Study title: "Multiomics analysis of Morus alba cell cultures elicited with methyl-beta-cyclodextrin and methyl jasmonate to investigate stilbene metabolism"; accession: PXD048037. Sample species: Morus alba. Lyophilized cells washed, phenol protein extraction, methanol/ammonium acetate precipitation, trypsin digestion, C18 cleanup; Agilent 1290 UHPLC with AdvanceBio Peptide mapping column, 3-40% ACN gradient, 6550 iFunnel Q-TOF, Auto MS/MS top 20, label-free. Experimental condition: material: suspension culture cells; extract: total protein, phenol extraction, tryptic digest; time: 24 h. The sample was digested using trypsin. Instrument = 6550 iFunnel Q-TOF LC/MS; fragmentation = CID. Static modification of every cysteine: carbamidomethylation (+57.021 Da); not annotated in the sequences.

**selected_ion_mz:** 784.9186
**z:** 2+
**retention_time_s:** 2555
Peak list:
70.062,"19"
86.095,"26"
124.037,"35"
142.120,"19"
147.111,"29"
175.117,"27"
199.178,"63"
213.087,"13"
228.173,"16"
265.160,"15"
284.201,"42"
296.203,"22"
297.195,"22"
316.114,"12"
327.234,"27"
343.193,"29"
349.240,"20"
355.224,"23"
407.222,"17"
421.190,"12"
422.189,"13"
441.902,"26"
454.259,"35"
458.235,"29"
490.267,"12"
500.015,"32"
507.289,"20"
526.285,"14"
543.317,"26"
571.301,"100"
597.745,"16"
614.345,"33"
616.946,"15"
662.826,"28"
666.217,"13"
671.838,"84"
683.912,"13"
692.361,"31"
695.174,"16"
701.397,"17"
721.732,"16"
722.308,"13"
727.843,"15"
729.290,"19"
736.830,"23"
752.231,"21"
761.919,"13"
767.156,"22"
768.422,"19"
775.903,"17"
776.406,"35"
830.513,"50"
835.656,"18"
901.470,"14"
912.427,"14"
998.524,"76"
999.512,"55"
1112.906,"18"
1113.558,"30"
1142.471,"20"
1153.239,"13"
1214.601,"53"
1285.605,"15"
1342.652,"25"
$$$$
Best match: IIGATN(deam)PAESAPGTIR
Confidence: 0.99
Runners-up: n/a
Modified residues: deamidation on N6
Molecular formula: C67H113N19O24
Calculated mass: 1567.8206 Da
Mass error: +1.3 ppm
Matched intensity: 40%
Cleavages seen: 9 of 15
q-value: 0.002
Protein match: Nucleoside diphosphate kinase (L484_001634, W9SL33)
Precursor neutral mass: 1567.823 Da
Order not shown by the fragments: A8-E9, S10-A11, P12-I15
Peak labels: 86.095 imm L/I | 175.117 y1 | 199.178 a2 | 284.201 b3 | 543.317 y5 | 571.301 b6 | 662.826 y14-H2O^2 | 671.838 y14^2 | 701.397 y7 | 775.903 precursor-H2O^2 | 776.406 precursor-NH3^2 | 901.470 y9 | 998.524 y10 | 1113.558 y11 | 1214.601 y12 | 1342.652 y14